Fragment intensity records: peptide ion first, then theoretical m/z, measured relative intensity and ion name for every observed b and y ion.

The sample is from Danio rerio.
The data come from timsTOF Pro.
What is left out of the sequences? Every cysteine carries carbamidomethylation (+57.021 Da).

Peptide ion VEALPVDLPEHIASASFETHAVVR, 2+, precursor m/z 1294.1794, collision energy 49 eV
229.118 = 51 = b2
274.187 = 28 = y2
300.155 = 62 = b3
373.256 = 51 = y3
413.239 = 25 = b4
444.293 = 27 = y4
581.352 = 24 = y5
609.361 = 28 = b6
682.399 = 26 = y6
724.388 = 61 = b7
811.442 = 14 = y7
837.472 = 100 = b8
934.524 = 11 = b9
958.510 = 24 = y8
1045.542 = 37 = y9
1063.567 = 30 = b10
1116.580 = 23 = y10
1200.626 = 20 = b11
1203.612 = 11 = y11
1274.649 = 19 = y12
1387.733 = 31 = y13

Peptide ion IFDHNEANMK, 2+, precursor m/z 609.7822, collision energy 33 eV
261.160 = 7 = b2
278.153 = 46 = y2
376.187 = 15 = b3
392.196 = 38 = y3
463.233 = 28 = y4
513.246 = 21 = b4
592.276 = 38 = y5
627.289 = 22 = b5
706.319 = 100 = y6
756.331 = 21 = b6
827.368 = 17 = b7
843.378 = 63 = y7
941.411 = 54 = b8
958.405 = 23 = y8
1072.452 = 9 = b9
1105.473 = 6 = y9

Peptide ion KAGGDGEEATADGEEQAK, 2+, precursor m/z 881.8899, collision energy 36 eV
429.209 = 95 = b5
475.251 = 78 = y4
615.273 = 67 = b7
661.315 = 53 = y6
776.342 = 16 = y7
815.353 = 100 = b9
847.379 = 19 = y8
916.401 = 33 = b10
948.427 = 79 = y9
987.438 = 19 = b11
1102.465 = 16 = b12
1148.507 = 43 = y11
1288.529 = 57 = b14
1334.571 = 16 = y13

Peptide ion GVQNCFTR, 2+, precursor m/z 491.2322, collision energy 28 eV
276.167 = 42 = y2
285.156 = 31 = b3
399.199 = 6 = b4
423.235 = 48 = y3
559.229 = 17 = b5
583.266 = 29 = y4
697.309 = 84 = y5
807.345 = 13 = b7
825.367 = 100 = y6

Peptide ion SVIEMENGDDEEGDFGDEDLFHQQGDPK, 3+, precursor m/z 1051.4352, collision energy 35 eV
187.108 = 65 = b2
244.166 = 34 = y2
300.192 = 50 = b3
405.199 = 38 = y7(2+)
416.214 = 29 = y4
429.234 = 75 = b4
478.733 = 98 = y8(2+)
535.275 = 68 = y9(2+)
560.275 = 38 = b5
689.317 = 100 = b6
743.334 = 38 = y13(2+)
803.360 = 19 = b7
809.390 = 19 = y7
816.868 = 19 = y14(2+)
860.382 = 31 = b8
902.892 = 41 = y16(2+)
967.414 = 48 = y17(2+)
975.409 = 23 = b9
1031.935 = 38 = y18(2+)
1089.448 = 34 = y19(2+)
1090.436 = 8 = b10
1146.962 = 71 = y20(2+)
1175.473 = 9 = y21(2+)
1184.569 = 8 = y10
1219.478 = 8 = b11
1232.494 = 44 = y22(2+)
1297.015 = 67 = y23(2+)
1348.521 = 8 = b12
1362.536 = 31 = y24(2+)
1427.057 = 17 = y25(2+)
1455.070 = 32 = b26(2+)

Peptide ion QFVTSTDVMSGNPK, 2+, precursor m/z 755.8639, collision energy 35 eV
244.166 = 27 = y2
276.134 = 44 = b2
358.208 = 39 = y3
375.203 = 100 = b3
415.230 = 48 = y4
476.250 = 13 = b4
502.262 = 58 = y5
633.302 = 22 = y6
732.371 = 29 = y7
847.398 = 20 = y8
948.445 = 31 = y9
1035.478 = 47 = y10
1136.525 = 16 = y11
1235.594 = 18 = y12

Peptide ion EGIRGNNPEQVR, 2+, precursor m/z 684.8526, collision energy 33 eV
274.187 = 62 = y2
402.246 = 57 = y3
456.257 = 51 = b4
513.278 = 35 = b5
531.289 = 24 = y4
627.321 = 40 = b6
628.341 = 100 = y5
741.364 = 46 = b7
742.384 = 55 = y6
913.449 = 27 = y8
967.459 = 27 = b9
1069.550 = 10 = y9
1095.518 = 29 = b10
1194.586 = 37 = b11

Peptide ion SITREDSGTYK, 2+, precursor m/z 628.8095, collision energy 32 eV
302.171 = 74 = b3
310.176 = 19 = y2
458.272 = 88 = b4
468.245 = 37 = y4
555.277 = 18 = y5
587.315 = 49 = b5
670.304 = 16 = y6
702.342 = 19 = b6
789.374 = 40 = b7
799.347 = 33 = y7
846.395 = 79 = b8
947.443 = 51 = b9
1056.496 = 35 = y9
1110.506 = 100 = b10

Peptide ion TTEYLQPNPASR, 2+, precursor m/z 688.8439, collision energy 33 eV
332.145 = 91 = b3
430.241 = 68 = y4
495.209 = 89 = b4
544.284 = 42 = y5
608.293 = 100 = b5
641.337 = 21 = y6
736.351 = 21 = b6
769.395 = 74 = y7
882.479 = 83 = y8
1045.542 = 21 = y9
1174.585 = 19 = y10

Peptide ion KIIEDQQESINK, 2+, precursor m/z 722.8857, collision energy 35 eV
261.156 = 43 = y2
355.270 = 45 = b3
374.240 = 45 = y3
461.272 = 33 = y4
484.313 = 70 = b4
590.314 = 100 = y5
599.340 = 52 = b5
718.373 = 19 = y6
846.432 = 51 = y7
855.457 = 13 = b7
961.458 = 48 = y8
984.500 = 14 = b8
1090.501 = 49 = y9
1203.585 = 51 = y10
1316.669 = 13 = y11

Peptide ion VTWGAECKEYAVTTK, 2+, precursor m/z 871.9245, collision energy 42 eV
201.123 = 7 = b2
248.160 = 59 = y2
349.208 = 100 = y3
387.203 = 6 = b3
444.224 = 23 = b4
448.277 = 13 = y4
515.261 = 3 = b5
519.314 = 19 = y5
644.304 = 20 = b6
682.377 = 24 = y6
804.334 = 5 = b7
811.420 = 13 = y7
932.429 = 2 = b8
939.515 = 3 = y8
1061.472 = 14 = b9
1099.545 = 8 = y9
1224.535 = 7 = b10
1228.588 = 5 = y10
1295.573 = 3 = b11
1299.625 = 5 = y11
1356.646 = 5 = y12
1394.641 = 5 = b12
1495.689 = 3 = b13
1542.726 = 3 = y13

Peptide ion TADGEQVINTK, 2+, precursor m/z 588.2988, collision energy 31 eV
248.160 = 35 = y2
288.119 = 40 = b3
345.140 = 27 = b4
362.203 = 100 = y3
474.183 = 15 = b5
475.287 = 67 = y4
574.356 = 79 = y5
602.242 = 25 = b6
701.310 = 32 = b7
702.414 = 58 = y6
814.394 = 26 = b8
831.457 = 17 = y7
888.479 = 64 = y8
1003.505 = 26 = y9
1029.485 = 21 = b10
1074.543 = 16 = y10